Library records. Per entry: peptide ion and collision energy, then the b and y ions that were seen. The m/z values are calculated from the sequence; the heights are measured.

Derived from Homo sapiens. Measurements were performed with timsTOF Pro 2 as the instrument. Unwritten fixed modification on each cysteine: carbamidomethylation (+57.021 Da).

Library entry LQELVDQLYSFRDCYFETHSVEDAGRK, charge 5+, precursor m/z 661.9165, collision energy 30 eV
242.150 48 b2
371.193 35 b3
431.272 50 y4
484.277 75 b4
499.754 42 y9²⁺
546.299 45 y5
550.278 37 y10²⁺
583.345 72 b5
614.799 26 y11²⁺
675.342 43 y6
698.372 40 b6
769.865 75 y13²⁺
774.410 4 y7
826.430 100 b7
861.442 43 y8
939.515 58 b8
1099.549 37 y10

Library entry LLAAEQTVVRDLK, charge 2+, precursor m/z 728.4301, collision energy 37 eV
227.175 100 b2
260.197 46 y2
298.213 88 b3
375.224 70 y3
531.325 31 y4
630.393 71 y5
729.462 67 y6
830.509 46 y7
958.568 49 y8
1081.636 28 b10
1087.611 67 y9
1158.648 48 y10
1196.663 27 b11
1229.685 70 y11
1309.747 34 b12
1342.769 31 y12

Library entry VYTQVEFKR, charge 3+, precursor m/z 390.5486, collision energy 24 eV
364.187 88 b3
450.282 59 y3
454.253 14 y7²⁺
579.325 69 y4
678.393 96 y5
806.452 100 y6
907.500 62 y7

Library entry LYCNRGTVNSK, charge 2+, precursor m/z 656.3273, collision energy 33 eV
277.155 67 b2
348.188 13 y3
437.185 100 b3
605.325 84 y6
964.467 45 b8
1035.500 51 y9
1078.510 26 b9
1198.563 52 y10

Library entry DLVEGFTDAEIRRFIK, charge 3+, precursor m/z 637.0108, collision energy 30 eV
229.118 13 b2
282.187 32 y4²⁺
328.187 23 b3
416.779 36 y6²⁺
457.229 23 b4
516.819 32 y8²⁺
574.333 42 y9²⁺
624.857 31 y10²⁺
698.391 58 y11²⁺
719.468 20 y5
726.902 26 y12²⁺
751.884 17 b13²⁺
791.423 85 y13²⁺
840.957 100 y14²⁺

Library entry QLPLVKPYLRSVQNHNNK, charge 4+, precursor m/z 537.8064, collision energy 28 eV
242.150 44 b2
256.632 3 y4²⁺
375.199 14 y3
452.287 17 b4
512.258 20 y4
548.784 42 y9²⁺
605.326 49 y10²⁺
626.300 29 y5
686.858 44 y11²⁺
735.384 93 y12²⁺
754.359 19 y6
761.959 32 b13²⁺
799.432 100 y13²⁺
848.966 28 y14²⁺
887.510 13 b15²⁺
905.508 36 y15²⁺
1209.645 31 y10

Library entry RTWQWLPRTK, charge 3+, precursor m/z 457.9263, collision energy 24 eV
286.651 46 b4²⁺
444.235 28 b3
501.314 100 y4
572.294 42 b4
608.335 42 y9²⁺
614.398 32 y5
758.373 16 b5

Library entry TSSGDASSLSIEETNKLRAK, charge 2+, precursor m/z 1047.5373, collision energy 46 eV
519.205 60 b6
693.269 100 b8
729.473 26 y6
1088.606 47 y9
1264.554 44 b13
1365.602 9 b14

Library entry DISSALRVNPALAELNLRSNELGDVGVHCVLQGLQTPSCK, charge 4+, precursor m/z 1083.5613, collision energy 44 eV
491.228 100 y4
619.349 81 b12²⁺
890.440 39 y8
891.953 100 y16²⁺
1018.499 67 y9
1275.170 75 b24²⁺
1334.171 75 y24²⁺
1390.682 37 y12
1527.741 71 y13

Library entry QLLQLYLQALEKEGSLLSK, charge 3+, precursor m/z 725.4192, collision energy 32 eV
242.150 21 b2
355.234 41 b3
431.256 31 y8²⁺
483.293 22 b4
495.777 69 y9²⁺
552.319 12 y10²⁺
587.838 53 y11²⁺
596.377 19 b5
604.366 11 y6
651.867 85 y12²⁺
708.409 46 y13²⁺
733.409 23 y7
759.440 16 b6
789.940 70 y14²⁺
814.456 13 b14²⁺
846.483 100 y15²⁺
861.504 17 y8
910.512 33 y16²⁺
914.514 23 b16²⁺
967.054 55 y17²⁺
971.056 26 b17²⁺
990.547 18 y9
1023.596 14 y18²⁺
1071.620 6 b9
1103.631 13 y10
1174.668 26 y11
1313.746 7 b11
1415.810 21 y13